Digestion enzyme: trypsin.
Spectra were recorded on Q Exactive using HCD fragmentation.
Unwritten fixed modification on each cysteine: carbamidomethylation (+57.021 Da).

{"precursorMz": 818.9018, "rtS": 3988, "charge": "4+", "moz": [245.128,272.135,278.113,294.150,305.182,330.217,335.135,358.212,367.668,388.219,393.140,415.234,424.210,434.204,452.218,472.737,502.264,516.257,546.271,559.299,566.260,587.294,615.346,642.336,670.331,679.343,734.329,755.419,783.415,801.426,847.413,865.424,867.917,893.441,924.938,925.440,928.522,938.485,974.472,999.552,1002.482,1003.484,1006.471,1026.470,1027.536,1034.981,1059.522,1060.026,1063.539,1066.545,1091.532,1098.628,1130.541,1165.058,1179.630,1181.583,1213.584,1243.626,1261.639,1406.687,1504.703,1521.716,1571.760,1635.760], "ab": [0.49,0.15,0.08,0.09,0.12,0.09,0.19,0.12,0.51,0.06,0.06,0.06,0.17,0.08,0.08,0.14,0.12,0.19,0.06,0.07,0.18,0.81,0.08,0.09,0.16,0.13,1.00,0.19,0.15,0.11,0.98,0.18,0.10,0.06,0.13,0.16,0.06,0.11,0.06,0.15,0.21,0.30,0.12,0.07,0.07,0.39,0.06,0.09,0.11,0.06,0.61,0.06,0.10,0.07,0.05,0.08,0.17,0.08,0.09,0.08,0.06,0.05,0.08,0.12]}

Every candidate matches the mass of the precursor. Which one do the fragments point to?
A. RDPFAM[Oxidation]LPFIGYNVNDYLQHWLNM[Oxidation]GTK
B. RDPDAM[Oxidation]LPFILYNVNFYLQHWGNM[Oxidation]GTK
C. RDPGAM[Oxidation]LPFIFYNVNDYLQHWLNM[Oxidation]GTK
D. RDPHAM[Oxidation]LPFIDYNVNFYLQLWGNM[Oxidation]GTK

Which one? A, RDPFAM[Oxidation]LPFIGYNVNDYLQHWLNM[Oxidation]GTK. Matched b and y ion counts: 29 for A, 4 for B, 16 for C and 4 for D.

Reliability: secure, 99%
Annotated peaks:
ion	m/z
PF internal	245.128
b2	272.135
YN internal	278.113
b5++	294.150
y3	305.182
GYN internal	335.135
LPF internal	358.212
b6++	367.668
y4-CH4SO	388.219
NDY internal	393.140
PFIG internal	415.234
b7++	424.210
y4-H2O	434.204
y4	452.218
b8++	472.737
y5-CH4SO	502.264
b4	516.257
b9++	546.271
a5	559.299
y5	566.260
b5	587.294
y6-CH4SO	615.346
b6-CH4SO	670.331
y6	679.343
b6	734.329
b7-CH4SO	783.415
y7-CH4SO	801.426
b7	847.413
y7	865.424
y14++	867.917
y15++	924.938
b16-NH3++	925.440
y8-CH4SO	938.485
y16-CH4SO++	974.472
y8	1002.482
y16++	1006.471
y17-NH3++	1026.470
b9-CH4SO	1027.536
y17++	1034.981
a9	1063.539
y9-CH4SO	1066.545
b9	1091.532
y9	1130.541
y19++	1165.058
y10-CH4SO	1179.630
y20-CH4SO++	1181.583
y20++	1213.584
y10	1243.626
b11	1261.639
y11	1406.687
y12	1521.716
y13-CH4SO	1571.760
y13	1635.760